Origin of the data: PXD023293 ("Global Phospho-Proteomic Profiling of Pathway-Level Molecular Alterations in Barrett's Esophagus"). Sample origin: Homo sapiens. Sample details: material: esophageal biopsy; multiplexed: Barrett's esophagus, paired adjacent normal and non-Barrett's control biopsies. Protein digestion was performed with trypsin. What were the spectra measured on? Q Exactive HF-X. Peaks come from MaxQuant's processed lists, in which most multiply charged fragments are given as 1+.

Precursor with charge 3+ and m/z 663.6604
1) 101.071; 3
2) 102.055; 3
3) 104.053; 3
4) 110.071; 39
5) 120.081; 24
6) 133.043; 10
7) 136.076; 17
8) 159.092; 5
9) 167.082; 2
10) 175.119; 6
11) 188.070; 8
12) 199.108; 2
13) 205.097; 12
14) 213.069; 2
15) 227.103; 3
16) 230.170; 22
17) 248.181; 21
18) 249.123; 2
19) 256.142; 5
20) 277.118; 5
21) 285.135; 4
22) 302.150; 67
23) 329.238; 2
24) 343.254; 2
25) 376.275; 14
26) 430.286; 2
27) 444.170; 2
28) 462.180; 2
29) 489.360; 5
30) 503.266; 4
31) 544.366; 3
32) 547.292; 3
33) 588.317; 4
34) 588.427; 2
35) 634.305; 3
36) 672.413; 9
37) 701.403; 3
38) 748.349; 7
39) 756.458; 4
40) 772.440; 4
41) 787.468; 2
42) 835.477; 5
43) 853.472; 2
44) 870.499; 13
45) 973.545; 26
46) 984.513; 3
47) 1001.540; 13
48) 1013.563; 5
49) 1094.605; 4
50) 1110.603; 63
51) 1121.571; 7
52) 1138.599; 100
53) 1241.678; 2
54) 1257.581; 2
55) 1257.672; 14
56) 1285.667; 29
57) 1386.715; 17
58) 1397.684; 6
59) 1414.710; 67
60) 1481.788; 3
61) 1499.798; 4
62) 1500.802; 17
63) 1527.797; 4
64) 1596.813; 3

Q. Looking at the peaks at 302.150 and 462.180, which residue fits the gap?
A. Observed 160.030, residue mass 160.031, matched to cysteine (C) with carbamidomethylation.

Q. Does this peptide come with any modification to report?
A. Yes, it has a TMT 6/10/11-plex tag on the N-terminus and carbamidomethylation on C11.

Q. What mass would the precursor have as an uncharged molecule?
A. 1987.959 Da [(m/z − 1.00728) × 3].

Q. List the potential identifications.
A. [TMT6plex]-LRQENMHFEIC[Carbamidomethyl]PW
Match confidence: very high
Other contenders: n/a

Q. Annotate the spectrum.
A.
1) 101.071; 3 [immonium Q]
2) 102.055; 3 [immonium E]
3) 104.053; 3 [immonium M]
4) 110.071; 39 [immonium H]
5) 120.081; 24 [immonium F]
6) 133.043; 10 [immonium C(cam)]
7) 136.076; 17 [n/a]
8) 159.092; 5 [immonium W]
9) 167.082; 2 [n/a]
10) 175.119; 6 [n/a]
11) 188.070; 8 [n/a]
12) 199.108; 2 [n/a]
13) 205.097; 12 [y1]
14) 213.069; 2 [n/a]
15) 227.103; 3 [n/a]
16) 230.170; 22 [cleaved tag]
17) 248.181; 21 [n/a]
18) 249.123; 2 [int. FE-CO]
19) 256.142; 5 [n/a]
20) 277.118; 5 [int. FE]
21) 285.135; 4 [int. HF]
22) 302.150; 67 [y2]
23) 329.238; 2 [n/a]
24) 343.254; 2 [b1]
25) 376.275; 14 [n/a]
26) 430.286; 2 [n/a]
27) 444.170; 2 [y3-H2O]
28) 462.180; 2 [y3]
29) 489.360; 5 [n/a]
30) 503.266; 4 [n/a]
31) 544.366; 3 [n/a]
32) 547.292; 3 [n/a]
33) 588.317; 4 [n/a]
34) 588.427; 2 [n/a]
35) 634.305; 3 [n/a]
36) 672.413; 9 [n/a]
37) 701.403; 3 [n/a]
38) 748.349; 7 [n/a]
39) 756.458; 4 [b4]
40) 772.440; 4 [n/a]
41) 787.468; 2 [n/a]
42) 835.477; 5 [n/a]
43) 853.472; 2 [b5-NH3]
44) 870.499; 13 [b5]
45) 973.545; 26 [a6]
46) 984.513; 3 [b6-NH3]
47) 1001.540; 13 [b6]
48) 1013.563; 5 [n/a]
49) 1094.605; 4 [n/a]
50) 1110.603; 63 [a7]
51) 1121.571; 7 [b7-NH3]
52) 1138.599; 100 [b7]
53) 1241.678; 2 [n/a]
54) 1257.581; 2 [n/a]
55) 1257.672; 14 [a8]
56) 1285.667; 29 [b8]
57) 1386.715; 17 [a9]
58) 1397.684; 6 [b9-NH3]
59) 1414.710; 67 [b9]
60) 1481.788; 3 [n/a]
61) 1499.798; 4 [a10]
62) 1500.802; 17 [n/a]
63) 1527.797; 4 [b10]
64) 1596.813; 3 [n/a]

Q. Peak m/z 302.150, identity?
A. For m/z 302.150, the assignment is y2: the last 2 residues (PW), charge 1+.

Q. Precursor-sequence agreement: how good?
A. Theoretical m/z 663.6606; mass error -0.3 ppm.